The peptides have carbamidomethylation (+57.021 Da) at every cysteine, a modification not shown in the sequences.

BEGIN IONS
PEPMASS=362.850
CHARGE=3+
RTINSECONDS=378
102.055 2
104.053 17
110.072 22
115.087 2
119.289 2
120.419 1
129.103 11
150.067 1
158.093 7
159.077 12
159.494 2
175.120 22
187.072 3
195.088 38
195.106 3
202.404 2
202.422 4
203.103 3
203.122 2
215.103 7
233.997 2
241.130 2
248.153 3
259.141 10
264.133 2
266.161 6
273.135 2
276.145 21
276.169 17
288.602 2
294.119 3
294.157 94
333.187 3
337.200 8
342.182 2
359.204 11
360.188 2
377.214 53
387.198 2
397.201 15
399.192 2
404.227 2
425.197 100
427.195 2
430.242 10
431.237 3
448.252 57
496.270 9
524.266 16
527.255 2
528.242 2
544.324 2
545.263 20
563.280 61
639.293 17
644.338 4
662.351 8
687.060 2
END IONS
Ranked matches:
1. HGVMVDATTR - 99%
PTMs: none
Chemical formula: C44H75N15O15S
Calculated monoisotopic mass: 1085.5288 Da
Explained intensity: 87%
Bond coverage: 8 of 9
Neutral mass: 1085.528 Da
Peak labels: M immonium = 104.053; H immonium = 110.072; y1-NH3 = 158.093; DA-CO internal = 159.077; y1 = 175.120; DA internal = 187.072; b2 = 195.088; TT internal = 203.103; VD internal = 215.103; y2-NH3 = 259.141; a3 = 266.161; y5-H2O 2+ = 273.135; b3-H2O = 276.145; y2 = 276.169; b3 = 294.157; y3-H2O = 359.204; y3-NH3 = 360.188; y3 = 377.214; y7 2+ = 397.201; b4 = 425.197; y4-H2O = 430.242; y4 = 448.252; a5 = 496.270; b5 = 524.266; y5 = 563.280; b6 = 639.293; y6-H2O = 644.338; y6 = 662.351

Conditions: The sample was prepared from Homo sapiens. Proteolysis was carried out with trypsin. Dissociation method: HCD.